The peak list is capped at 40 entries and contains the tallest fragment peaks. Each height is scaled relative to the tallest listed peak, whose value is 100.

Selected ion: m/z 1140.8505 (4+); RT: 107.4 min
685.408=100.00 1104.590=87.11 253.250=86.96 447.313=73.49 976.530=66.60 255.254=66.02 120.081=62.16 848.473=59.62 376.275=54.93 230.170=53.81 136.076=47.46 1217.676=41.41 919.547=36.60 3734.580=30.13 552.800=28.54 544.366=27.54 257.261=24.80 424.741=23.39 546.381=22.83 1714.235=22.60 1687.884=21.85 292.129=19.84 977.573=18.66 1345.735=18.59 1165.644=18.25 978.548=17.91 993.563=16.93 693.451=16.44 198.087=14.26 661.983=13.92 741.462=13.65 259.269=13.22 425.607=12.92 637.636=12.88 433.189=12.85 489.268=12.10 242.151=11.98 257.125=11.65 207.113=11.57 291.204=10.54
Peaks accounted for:
376.275 y1
447.313 y2
546.381 y3
693.451 y4
919.547 y6
685.408 b4
848.473 b5
976.530 b6
1104.590 b7
1217.676 b8
1345.735 b9
242.151 internal QI
257.125 internal QQ
292.129 internal YQ
120.081 immonium F
136.076 immonium Y
230.170 tag ion
Proposed sequence: (tmt)-VLNEYQQIQSFSAFNSIFNNTGLFGIYASTGPEFVAK(tmt)
Match confidence: good, 90%
Next best: nothing close
Formula: C206[13C]8H317N47[15N]2O61 | Calculated monoisotopic mass: 4559.3419 Da | Intensity explained: 60% | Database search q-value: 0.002 | From protein: Complex III subunit II (KIW84_045995, A0A9D4XLW6) | Residues: 406-442 | Precursor neutral mass: 4559.373 Da | Residues the ladder does not order: V1-E4, S10-G31, P32-E33

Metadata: The biological source of the sample is Lathyrus oleraceus subsp. oleraceus. Cleaved with trypsin. Measured on Q Exactive.